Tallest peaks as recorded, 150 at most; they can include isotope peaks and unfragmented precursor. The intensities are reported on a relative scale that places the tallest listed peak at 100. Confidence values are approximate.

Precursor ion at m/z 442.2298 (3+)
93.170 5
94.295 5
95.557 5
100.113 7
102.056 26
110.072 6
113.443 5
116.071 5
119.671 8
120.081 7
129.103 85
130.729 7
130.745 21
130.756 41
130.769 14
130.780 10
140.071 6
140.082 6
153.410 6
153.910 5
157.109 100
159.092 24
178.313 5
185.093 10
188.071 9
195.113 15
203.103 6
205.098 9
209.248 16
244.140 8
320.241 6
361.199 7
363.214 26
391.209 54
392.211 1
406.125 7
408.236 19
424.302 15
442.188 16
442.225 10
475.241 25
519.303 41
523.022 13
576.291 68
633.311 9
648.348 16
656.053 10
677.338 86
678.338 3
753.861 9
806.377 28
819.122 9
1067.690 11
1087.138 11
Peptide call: RSFKETTNRW - secure, 99%
Order not shown by the fragments: R1-S2
Explained peaks: 205.098 (y1), 361.199 (y2), 475.241 (y3), 576.291 (y4), 677.338 (y5), 806.377 (y6), 244.140 (b2), 391.209 (b3), 519.303 (b4), 648.348 (b5), 363.214 (a3), 185.093 (internal-TT-H2O), 203.103 (internal-TT), 102.056 (imm(E)), 120.081 (imm(F)), 159.092 (imm(W)), 392.211 (b3 M+1), 678.338 (y5 M+1)

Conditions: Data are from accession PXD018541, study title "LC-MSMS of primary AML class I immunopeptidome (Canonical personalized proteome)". Organism(s): Homo sapiens. The sample: material: leukemic blasts; clinical group: acute myeloid leukemia; extract: MHC class I peptides. The spectra come from peptides that were not subjected to protease digestion. Tandem mass spectra were obtained on Q Exactive HF.